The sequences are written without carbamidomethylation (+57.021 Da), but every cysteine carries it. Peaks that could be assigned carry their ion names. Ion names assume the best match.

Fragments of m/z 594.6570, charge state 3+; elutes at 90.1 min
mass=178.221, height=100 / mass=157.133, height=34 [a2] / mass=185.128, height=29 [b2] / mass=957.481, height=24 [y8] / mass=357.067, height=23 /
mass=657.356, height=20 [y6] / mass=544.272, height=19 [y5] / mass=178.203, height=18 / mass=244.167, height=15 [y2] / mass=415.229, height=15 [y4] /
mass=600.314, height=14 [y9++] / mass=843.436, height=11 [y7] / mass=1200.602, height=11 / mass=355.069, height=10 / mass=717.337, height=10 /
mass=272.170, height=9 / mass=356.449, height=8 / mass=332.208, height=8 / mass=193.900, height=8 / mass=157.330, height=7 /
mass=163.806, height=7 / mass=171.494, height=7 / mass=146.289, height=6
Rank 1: ALVDALK(+114.04)NWIEGNPK
Match probability: 0.99
Mods: a diglycine remnant of ubiquitin on K7
Molecular formula: C80H128N22O24
Calculated mass: 1780.9472 Da
Mass error: +1.1 ppm
Intensity explained: 44%
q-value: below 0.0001
Taxon: Homo sapiens
Residues whose order the peaks leave open: A1-L2, V3-L6, G12-N13, P14-K15

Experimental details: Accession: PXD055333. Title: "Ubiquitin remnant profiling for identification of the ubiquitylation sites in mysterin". Origin (species): Homo sapiens. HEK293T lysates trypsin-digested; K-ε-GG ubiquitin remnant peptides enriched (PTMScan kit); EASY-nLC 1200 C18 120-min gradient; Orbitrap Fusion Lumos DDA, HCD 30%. Sample conditions: strain: HEK293T; material: cells; genotype: mysterin wild type overexpression; extract: K-ε-GG ubiquitin remnant peptide enrichment. The peptides result from digestion with trypsin. Peptides were fragmented with HCD and the spectra were recorded on Orbitrap Fusion Lumos.